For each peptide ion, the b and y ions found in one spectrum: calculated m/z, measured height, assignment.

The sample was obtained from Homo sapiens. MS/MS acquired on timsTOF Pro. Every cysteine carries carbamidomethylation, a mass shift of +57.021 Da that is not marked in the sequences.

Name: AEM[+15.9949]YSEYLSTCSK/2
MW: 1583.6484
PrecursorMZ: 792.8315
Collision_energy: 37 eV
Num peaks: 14
348.122 100 b3
394.175 52 y3
495.223 83 y4
582.255 78 y5
598.218 61 b5
695.339 58 y6
727.260 51 b6
858.403 69 y7
890.324 51 b7
987.445 64 y8
1003.408 67 b8
1074.477 82 y9
1191.487 47 b10
1237.541 31 y10

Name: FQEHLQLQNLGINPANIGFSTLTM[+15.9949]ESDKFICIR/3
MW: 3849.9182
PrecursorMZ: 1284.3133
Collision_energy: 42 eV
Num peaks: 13
542.236 38 b4
584.295 86 y9²⁺
655.320 39 b5
708.336 48 y11²⁺
783.378 82 b6
836.481 12 y6
896.462 100 b7
951.508 32 y7
1024.521 47 b8
1158.572 59 y20²⁺
1167.583 25 y9
1215.593 20 y21²⁺
1218.637 55 b22²⁺

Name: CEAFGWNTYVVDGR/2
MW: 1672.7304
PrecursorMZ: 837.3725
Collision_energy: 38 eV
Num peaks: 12
290.081 65 b2
347.167 89 y3
361.118 61 b3
446.236 24 y4
565.208 12 b5
708.367 78 y6
751.287 57 b6
809.415 49 y7
923.458 100 y8
1109.537 88 y9
1166.559 74 y10
1313.627 75 y11

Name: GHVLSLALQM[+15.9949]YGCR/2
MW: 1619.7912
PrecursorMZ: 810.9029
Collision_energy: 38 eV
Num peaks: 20
294.156 100 b3
335.150 27 y2
392.171 48 y3
407.240 22 b4
494.272 35 b5
555.234 33 y4
607.356 29 b6
678.393 4 b7
702.270 17 y5
791.477 4 b8
830.328 22 y6
919.536 11 b9
943.412 21 y7
1014.450 50 y8
1127.534 11 y9
1214.566 12 y10
1229.635 22 b11
1286.656 16 b12
1327.650 26 y11
1426.718 5 y12

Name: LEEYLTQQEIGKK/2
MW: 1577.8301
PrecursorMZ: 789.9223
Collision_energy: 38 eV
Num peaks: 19
243.134 62 b2
275.208 53 y2
332.229 25 y3
372.177 87 b3
445.313 83 y4
535.240 54 b4
574.356 64 y5
648.324 54 b5
702.414 76 y6
749.372 9 b6
830.473 100 y7
877.430 23 b7
931.521 55 y8
1005.489 10 b8
1044.605 57 y9
1134.531 20 b9
1207.668 71 y10
1247.615 47 b10
1336.711 77 y11

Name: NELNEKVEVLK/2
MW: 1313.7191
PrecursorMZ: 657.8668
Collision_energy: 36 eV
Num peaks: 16
244.093 41 b2
260.197 40 y2
357.177 73 b3
359.265 69 y3
471.220 17 b4
488.308 73 y4
587.376 100 y5
600.262 51 b5
715.471 38 y6
728.357 53 b6
827.426 36 b7
844.514 30 y7
956.468 85 b8
958.557 56 y8
1055.537 16 b9
1071.641 53 y9

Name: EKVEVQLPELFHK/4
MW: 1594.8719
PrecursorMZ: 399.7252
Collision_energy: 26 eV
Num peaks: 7
284.172 58 y2
385.713 100 y6²⁺
431.240 83 y3
486.256 20 b4
585.324 80 b5
673.367 58 y5
770.420 63 y6

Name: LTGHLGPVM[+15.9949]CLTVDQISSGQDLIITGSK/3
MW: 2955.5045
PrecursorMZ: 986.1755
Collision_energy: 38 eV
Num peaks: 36
291.166 100 y3
388.227 47 b8²⁺
392.214 91 y4
505.298 72 y5
522.303 11 b5
559.806 64 y11²⁺
579.325 20 b6
598.302 52 b11²⁺
603.322 62 y12²⁺
618.382 46 y6
648.826 82 b12²⁺
659.864 69 y13²⁺
731.466 44 y7
755.873 25 b14²⁺
775.446 32 b8
781.407 99 y15²⁺
819.903 23 b15²⁺
830.941 56 y16²⁺
846.493 67 y8
876.445 52 b16²⁺
919.961 67 b17²⁺
922.482 46 b9
963.477 60 b18²⁺
974.552 27 y9
991.987 30 b19²⁺
1031.573 57 y10
1056.017 52 b20²⁺
1113.530 11 b21²⁺
1118.605 35 y11
1141.074 58 y21²⁺
1170.072 62 b22²⁺
1189.601 40 y22²⁺
1205.637 62 y12
1226.614 53 b23²⁺
1405.707 58 b27²⁺
1446.780 11 y14

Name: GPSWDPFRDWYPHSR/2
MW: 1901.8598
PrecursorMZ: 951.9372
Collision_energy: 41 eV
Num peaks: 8
428.193 67 b4
496.263 100 y4
659.326 94 y5
845.405 82 y6
943.442 51 b8
960.432 27 y7
1058.469 41 b9
1407.612 20 b11